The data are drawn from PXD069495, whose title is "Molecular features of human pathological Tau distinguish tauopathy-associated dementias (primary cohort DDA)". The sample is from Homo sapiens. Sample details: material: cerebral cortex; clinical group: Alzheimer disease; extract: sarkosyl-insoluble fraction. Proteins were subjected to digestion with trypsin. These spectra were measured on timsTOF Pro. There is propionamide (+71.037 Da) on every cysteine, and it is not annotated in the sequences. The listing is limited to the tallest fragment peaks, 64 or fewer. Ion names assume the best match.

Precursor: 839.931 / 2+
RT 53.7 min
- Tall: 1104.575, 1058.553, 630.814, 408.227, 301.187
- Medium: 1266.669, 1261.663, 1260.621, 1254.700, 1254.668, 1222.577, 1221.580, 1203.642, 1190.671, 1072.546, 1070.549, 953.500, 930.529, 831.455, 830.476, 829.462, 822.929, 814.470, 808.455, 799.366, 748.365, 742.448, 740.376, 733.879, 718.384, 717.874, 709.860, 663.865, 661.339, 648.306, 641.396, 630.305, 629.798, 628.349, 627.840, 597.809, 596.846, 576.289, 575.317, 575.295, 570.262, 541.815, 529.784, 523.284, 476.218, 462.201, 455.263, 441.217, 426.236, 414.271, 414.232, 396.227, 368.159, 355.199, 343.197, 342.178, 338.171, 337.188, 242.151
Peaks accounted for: y3+ 301.187, y4+ 414.271, y6+ 641.396, y7+ 742.448, y9+ 930.529, y10+ 1104.575, y11+ 1203.642, y14++ 717.874, b5+ 476.218, b6+ 575.295, internal QLPG 396.227, internal VCTS 462.201
First choice: MLSSGVCTSTVQLPGK [99%]
PTMs: only the fixed ones | Monoisotopic mass: 1677.8430 Da | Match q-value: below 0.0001 | Protein: Retinol dehydrogenase 11 (RDH11, Q8TC12) | Measured neutral mass: 1677.847 Da | Residues the ladder does not order: M1-L2, S3-G5, T8-S9, V11-Q12, P14-K16